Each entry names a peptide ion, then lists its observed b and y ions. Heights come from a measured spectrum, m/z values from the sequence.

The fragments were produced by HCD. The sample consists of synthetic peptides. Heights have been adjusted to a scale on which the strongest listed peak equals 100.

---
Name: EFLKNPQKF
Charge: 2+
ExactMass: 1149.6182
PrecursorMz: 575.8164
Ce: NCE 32
msms:
  166.09: 64  # y1+
  277.12: 100  # b2+
  294.18: 96  # y2+
  381.22: 12  # y6++
  390.20: 12  # b3+
  429.23: 12  # b7++
  437.76: 14  # y7++
  493.28: 31  # b8++
  519.29: 78  # y4+
  632.34: 39  # b5+
  633.34: 62  # y5+
  761.43: 64  # y6+
  857.45: 26  # b7+
  874.51: 63  # y7+

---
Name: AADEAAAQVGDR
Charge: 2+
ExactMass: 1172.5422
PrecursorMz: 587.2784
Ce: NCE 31
msms:
  143.08: 23  # b2+
  175.12: 19  # y1+
  258.11: 35  # b3+
  290.15: 3  # y2+
  323.17: 2  # y6++
  347.17: 26  # y3+
  387.15: 28  # b4+
  446.24: 22  # y4+
  458.19: 17  # b5+
  529.23: 8  # b6+
  574.29: 31  # y5+
  600.26: 4  # b7+
  645.33: 75  # y6+
  716.37: 100  # y7+
  728.32: 2  # b8+
  787.41: 69  # y8+
  916.45: 19  # y9+
  1031.48: 23  # y10+

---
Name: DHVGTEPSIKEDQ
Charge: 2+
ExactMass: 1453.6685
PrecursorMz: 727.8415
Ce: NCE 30
msms:
  147.08: 9  # y1+
  253.09: 100  # b2+
  262.10: 4  # y2+
  352.16: 47  # b3+
  391.15: 4  # y3+
  409.18: 9  # b4+
  519.24: 23  # y4+
  597.29: 10  # b11++
  632.33: 4  # y5+
  639.27: 23  # b6+
  654.81: 13  # b12++
  670.33: 13  # y12++
  816.41: 44  # y7+
  936.44: 8  # b9+
  945.45: 5  # y8+
  1046.50: 8  # y9+
  1103.52: 40  # y10+
  1202.59: 18  # y11+

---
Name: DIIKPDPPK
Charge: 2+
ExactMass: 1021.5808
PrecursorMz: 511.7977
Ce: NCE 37
msms:
  147.11: 6  # y1+
  229.12: 24  # b2+
  244.17: 44  # y2+
  341.22: 100  # y3+
  553.30: 8  # y5+
  567.35: 2  # b5+
  681.39: 5  # y6+
  682.38: 17  # b6+
  779.43: 1  # b7+
  794.48: 5  # y7+

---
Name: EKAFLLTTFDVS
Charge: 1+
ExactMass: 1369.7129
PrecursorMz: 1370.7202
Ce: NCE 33
msms:
  258.14: 83  # b2+
  329.18: 96  # b3+
  476.25: 70  # b4+
  589.33: 100  # b5+
  702.42: 98  # b6+
  803.47: 45  # b7+
  904.51: 20  # b8+
  1166.61: 70  # b10+

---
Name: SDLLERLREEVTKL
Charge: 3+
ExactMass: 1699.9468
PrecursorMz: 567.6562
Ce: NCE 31
msms:
  132.10: 23  # y1+
  203.07: 5  # b2+
  260.20: 9  # y2+
  316.15: 4  # b3+
  361.24: 2  # y3+
  492.29: 2  # b8++
  494.30: 1  # y8++
  556.81: 3  # b9++
  558.28: 1  # b5+
  572.35: 6  # y9++
  589.36: 1  # y5+
  621.33: 21  # b10++
  636.87: 4  # y10++
  670.86: 32  # b11++
  693.41: 9  # y11++
  714.38: 1  # b6+
  721.39: 100  # b12++
  749.95: 4  # y12++
  785.43: 89  # b13++
  807.46: 1  # y13++

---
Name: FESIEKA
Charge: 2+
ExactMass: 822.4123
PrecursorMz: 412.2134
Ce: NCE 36
msms:
  218.15: 100  # y2+
  277.12: 40  # b2+
  347.19: 48  # y3+
  364.15: 11  # b3+
  460.28: 12  # y4+
  547.31: 34  # y5+
  676.35: 10  # y6+

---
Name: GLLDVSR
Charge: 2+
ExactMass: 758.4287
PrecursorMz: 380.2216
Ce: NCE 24
msms:
  171.11: 25  # b2+
  175.12: 3  # y1+
  262.15: 7  # y2+
  284.20: 3  # b3+
  295.17: 12  # y5++
  361.22: 33  # y3+
  399.22: 1  # b4+
  476.25: 76  # y4+
  589.33: 100  # y5+

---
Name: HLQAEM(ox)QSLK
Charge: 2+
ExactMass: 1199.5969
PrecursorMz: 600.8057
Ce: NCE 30
msms:
  147.11: 21  # y1+
  251.15: 100  # b2+
  260.20: 6  # y2+
  347.23: 4  # y3+
  363.67: 3  # b6++
  379.21: 6  # b3+
  471.21: 6  # b8++
  579.29: 13  # b5+
  726.32: 5  # b6+
  822.40: 21  # y7+
  941.41: 10  # b8+
  950.46: 55  # y8+
  1063.55: 27  # y9+

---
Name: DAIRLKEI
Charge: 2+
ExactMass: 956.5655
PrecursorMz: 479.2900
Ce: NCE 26
msms:
  132.10: 14  # y1+
  187.07: 11  # b2+
  261.14: 10  # y2+
  300.16: 3  # b3+
  349.22: 3  # b6++
  386.26: 8  # y6++
  389.24: 5  # y3+
  413.74: 100  # b7++
  421.78: 35  # y7++
  502.32: 4  # y4+
  569.34: 15  # b5+
  658.42: 14  # y5+
  697.44: 71  # b6+
  771.51: 15  # y6+
  826.48: 25  # b7+

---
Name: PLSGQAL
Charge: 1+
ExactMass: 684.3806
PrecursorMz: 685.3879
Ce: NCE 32
msms:
  132.10: 19  # y1+
  203.14: 18  # y2+
  211.14: 83  # b2+
  298.18: 100  # b3+
  331.20: 14  # y3+
  355.20: 29  # b4+
  388.22: 10  # y4+
  475.25: 20  # y5+
  483.26: 99  # b5+
  554.29: 58  # b6+

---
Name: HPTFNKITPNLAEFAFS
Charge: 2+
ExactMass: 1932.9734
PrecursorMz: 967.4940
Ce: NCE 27
msms:
  106.05: 2  # y1+
  235.12: 82  # b2+
  253.12: 14  # y2+
  324.16: 2  # y3+
  336.17: 2  # b3+
  471.22: 4  # y4+
  483.24: 1  # b4+
  575.80: 1  # b10++
  597.28: 5  # b5+
  600.27: 3  # y5+
  632.35: 7  # b11++
  667.86: 15  # b12++
  671.30: 2  # y6+
  725.37: 5  # b6+
  732.39: 47  # b13++
  805.92: 52  # b14++
  838.46: 7  # b7+
  841.44: 100  # b15++
  850.44: 1  # y15++
  898.96: 11  # y16++
  914.97: 38  # b16++
  939.50: 24  # b8+
  995.48: 15  # y9+
  1096.53: 5  # y10+
  1150.60: 3  # b10+
  1263.68: 5  # b11+
  1334.72: 8  # b12+
  1337.71: 1  # y12+
  1463.76: 6  # b13+
  1610.83: 1  # b14+
  1681.87: 5  # b15+
  1699.87: 11  # y15+
  1796.92: 2  # y16+